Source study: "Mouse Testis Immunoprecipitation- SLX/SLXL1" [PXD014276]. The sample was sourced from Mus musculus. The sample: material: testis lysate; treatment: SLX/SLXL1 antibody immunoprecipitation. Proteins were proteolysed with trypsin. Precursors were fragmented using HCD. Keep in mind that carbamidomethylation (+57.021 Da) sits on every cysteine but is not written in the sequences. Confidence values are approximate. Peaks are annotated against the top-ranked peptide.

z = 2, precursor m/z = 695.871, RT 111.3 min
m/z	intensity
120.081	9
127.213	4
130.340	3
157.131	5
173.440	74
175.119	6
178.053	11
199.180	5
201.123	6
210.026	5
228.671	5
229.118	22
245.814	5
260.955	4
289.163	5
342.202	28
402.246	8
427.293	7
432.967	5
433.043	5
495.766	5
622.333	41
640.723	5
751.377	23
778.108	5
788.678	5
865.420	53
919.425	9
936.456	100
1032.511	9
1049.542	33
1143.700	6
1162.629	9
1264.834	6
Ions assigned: 175.119 y1 | 289.163 y2 | 402.246 y3 | 622.333 y5 | 751.377 y6 | 865.420 y7 | 936.456 y8 | 1049.542 y9 | 1162.629 y10 | 229.118 b2 | 342.202 b3 | 919.425 y8-NH3 | 1032.511 y9-NH3 | 201.123 a2
Candidate: LDLLANEGYLNR, 99%
Modifications: none
Elemental formula: C61H99N17O20
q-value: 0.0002
Protein: E3 ubiquitin-protein ligase TRIM37 (Trim37, Q6PCX9)
Residues: 381-392
Species: Mus musculus
Neutral mass: 1389.727 Da
Order taken from the database: L1-D2, G8-Y9